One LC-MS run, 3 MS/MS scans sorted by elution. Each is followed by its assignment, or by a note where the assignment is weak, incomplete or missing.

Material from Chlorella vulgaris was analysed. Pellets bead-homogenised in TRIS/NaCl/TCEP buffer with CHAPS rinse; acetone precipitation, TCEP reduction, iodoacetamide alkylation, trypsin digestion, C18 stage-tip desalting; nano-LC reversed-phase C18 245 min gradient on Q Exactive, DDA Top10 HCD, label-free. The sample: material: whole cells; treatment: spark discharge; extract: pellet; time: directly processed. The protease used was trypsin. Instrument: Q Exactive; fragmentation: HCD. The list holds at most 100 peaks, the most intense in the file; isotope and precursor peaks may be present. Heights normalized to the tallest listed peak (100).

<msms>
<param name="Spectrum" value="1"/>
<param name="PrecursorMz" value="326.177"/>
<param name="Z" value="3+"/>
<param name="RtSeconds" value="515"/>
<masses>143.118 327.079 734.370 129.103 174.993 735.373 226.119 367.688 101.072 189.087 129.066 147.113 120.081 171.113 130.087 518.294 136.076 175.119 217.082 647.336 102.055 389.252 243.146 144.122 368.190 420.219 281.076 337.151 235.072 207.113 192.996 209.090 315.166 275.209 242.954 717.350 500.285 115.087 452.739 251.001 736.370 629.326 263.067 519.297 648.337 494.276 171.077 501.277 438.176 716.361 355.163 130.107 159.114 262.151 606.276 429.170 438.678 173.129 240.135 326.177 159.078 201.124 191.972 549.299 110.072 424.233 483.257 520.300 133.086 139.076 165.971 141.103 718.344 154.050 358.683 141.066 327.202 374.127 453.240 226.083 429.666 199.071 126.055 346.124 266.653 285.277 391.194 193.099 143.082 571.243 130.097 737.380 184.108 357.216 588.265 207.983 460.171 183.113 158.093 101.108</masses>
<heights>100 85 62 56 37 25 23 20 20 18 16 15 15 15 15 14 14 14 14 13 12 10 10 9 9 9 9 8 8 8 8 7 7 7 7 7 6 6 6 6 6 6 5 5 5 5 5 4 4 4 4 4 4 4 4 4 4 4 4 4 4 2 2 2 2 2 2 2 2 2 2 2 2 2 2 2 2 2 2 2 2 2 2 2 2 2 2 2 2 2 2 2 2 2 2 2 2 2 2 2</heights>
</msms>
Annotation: 101.072 (a(2)), 101.108 (imm(K)), 102.055 (imm(E)), 129.066 (b(2)), 129.103 (y(1)-H2O), 130.087 (y(1)-NH3), 130.107 (y(1)-H2O 13C), 147.113 (y(1)), 275.209 (y(2)), 315.166 (y(5)-H2O²⁺), 346.124 (int SEE), 358.683 (y(6)-H2O²⁺), 367.688 (y(6)²⁺), 368.190 (y(6)²⁺ 13C), 389.252 (y(3)), 424.233 (y(7)²⁺), 452.739 (y(8)²⁺), 453.240 (y(8)²⁺ 13C), 460.171 (int SEEN), 500.285 (y(4)-H2O), 518.294 (y(4)), 519.297 (y(4) 13C), 520.300 (y(4) 13C2), 629.326 (y(5)-H2O), 647.336 (y(5)), 648.337 (y(5) 13C), 716.361 (y(6)-H2O), 717.350 (y(6)-NH3), 734.370 (y(6)), 735.373 (y(6) 13C), 736.370 (y(6) 13C2)
Candidate sequences: {"AGLSEENKK at M+1": 0.99}
Mods: none; Formula: C40H70N12O16; Backbone bonds with an ion: 8 of 8; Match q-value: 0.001

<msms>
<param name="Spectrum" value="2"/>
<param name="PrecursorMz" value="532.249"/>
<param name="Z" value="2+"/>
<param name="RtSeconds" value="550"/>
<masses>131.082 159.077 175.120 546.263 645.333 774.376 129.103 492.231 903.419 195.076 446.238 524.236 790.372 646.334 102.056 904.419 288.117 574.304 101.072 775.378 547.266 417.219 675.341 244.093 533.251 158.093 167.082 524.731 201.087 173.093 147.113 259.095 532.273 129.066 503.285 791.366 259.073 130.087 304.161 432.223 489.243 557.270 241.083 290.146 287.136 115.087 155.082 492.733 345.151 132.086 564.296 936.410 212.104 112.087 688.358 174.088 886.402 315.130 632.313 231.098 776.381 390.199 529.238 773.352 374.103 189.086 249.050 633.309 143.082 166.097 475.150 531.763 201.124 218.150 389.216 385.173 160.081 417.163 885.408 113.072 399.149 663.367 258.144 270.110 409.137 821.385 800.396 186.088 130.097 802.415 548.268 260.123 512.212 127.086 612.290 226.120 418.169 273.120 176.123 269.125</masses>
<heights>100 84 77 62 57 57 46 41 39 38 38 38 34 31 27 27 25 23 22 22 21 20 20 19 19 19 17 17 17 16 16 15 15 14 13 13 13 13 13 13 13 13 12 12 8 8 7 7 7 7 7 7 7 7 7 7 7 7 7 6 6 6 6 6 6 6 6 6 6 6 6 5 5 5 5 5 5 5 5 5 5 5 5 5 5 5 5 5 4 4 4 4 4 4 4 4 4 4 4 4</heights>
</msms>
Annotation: 101.072 (imm(Q)), 102.056 (imm(E)), 112.087 (imm(R-NH3)), 131.082 (a(2)), 132.086 (a(2) 13C), 158.093 (y(1)-NH3), 159.077 (b(2)), 160.081 (b(2) 13C), 173.093 (int AE-CO), 175.120 (y(1)), 176.123 (y(1) 13C), 201.087 (int AE), 231.098 (int EE-CO), 241.083 (int EE-H2O), 259.095 (int EE), 260.123 (a(3)), 270.110 (b(3)-H2O), 287.136 (y(2)-NH3), 288.117 (b(3)), 304.161 (y(2)), 399.149 (b(4)-H2O), 417.163 (b(4)), 432.223 (y(3)), 529.238 (y(4)-NH3), 546.263 (y(4)), 547.266 (y(4) 13C), 548.268 (y(4) 13C2), 645.333 (y(5)), 646.334 (y(5) 13C), 774.376 (y(6)), 775.378 (y(6) 13C), 776.381 (y(6) 13C2), 885.408 (y(7)-H2O), 903.419 (y(7)), 904.419 (y(7) 13C)
Candidate sequences: {"SAEEVNQER at M+2": 0.99}
Mods: none; Formula: C41H68N14O19; Backbone bonds with an ion: 7 of 8; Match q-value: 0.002

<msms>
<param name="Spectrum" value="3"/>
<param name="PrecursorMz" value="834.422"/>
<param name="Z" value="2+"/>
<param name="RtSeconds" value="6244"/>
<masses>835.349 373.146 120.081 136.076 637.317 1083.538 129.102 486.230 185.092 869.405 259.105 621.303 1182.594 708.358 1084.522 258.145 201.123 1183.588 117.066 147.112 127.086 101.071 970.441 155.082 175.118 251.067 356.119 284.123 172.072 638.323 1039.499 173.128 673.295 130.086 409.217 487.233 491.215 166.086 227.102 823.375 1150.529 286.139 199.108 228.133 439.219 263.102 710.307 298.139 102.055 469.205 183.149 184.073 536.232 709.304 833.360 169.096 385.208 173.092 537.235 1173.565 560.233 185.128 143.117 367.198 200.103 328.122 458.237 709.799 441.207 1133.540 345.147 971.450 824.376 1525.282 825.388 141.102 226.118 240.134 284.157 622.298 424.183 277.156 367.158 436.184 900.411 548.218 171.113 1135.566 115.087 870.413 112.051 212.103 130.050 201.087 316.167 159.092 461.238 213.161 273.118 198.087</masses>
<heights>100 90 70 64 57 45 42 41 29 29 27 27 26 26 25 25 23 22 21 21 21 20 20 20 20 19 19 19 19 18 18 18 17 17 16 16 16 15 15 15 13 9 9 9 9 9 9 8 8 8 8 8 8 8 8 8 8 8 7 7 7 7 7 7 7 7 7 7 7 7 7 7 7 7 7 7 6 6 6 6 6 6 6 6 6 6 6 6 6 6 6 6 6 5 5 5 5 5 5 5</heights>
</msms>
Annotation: 102.055 (imm(E)), 117.066 (a(1)), 120.081 (imm(F)), 129.102 (y(1)-H2O), 130.086 (y(1)-NH3), 136.076 (imm(Y)), 141.102 (int AP-CO), 147.112 (y(1)), 169.096 (int AP), 171.113 (int PT-CO), 199.108 (int PT), 213.161 (int LV), 228.133 (int NL), 258.145 (y(2)-H2O), 259.105 (b(2)), 263.102 (int FD), 284.123 (int DAP), 345.147 (a(3)), 356.119 (b(3)-NH3), 373.146 (b(3)), 439.219 (y(3)), 458.237 (a(4)), 469.205 (b(4)-NH3), 486.230 (b(4)), 487.233 (b(4) 13C), 491.215 (int PTYE), 637.317 (y(5)), 638.323 (y(5) 13C), 708.358 (y(6)), 823.375 (y(7)), 824.376 (y(7) 13C), 970.441 (y(8)), 971.450 (y(8) 13C), 1083.538 (y(9)), 1182.594 (y(10)), 1183.588 (y(10) 13C)
Candidate sequences: {"(+57.02)-SNNLVLFDAPTYEK": 0.70}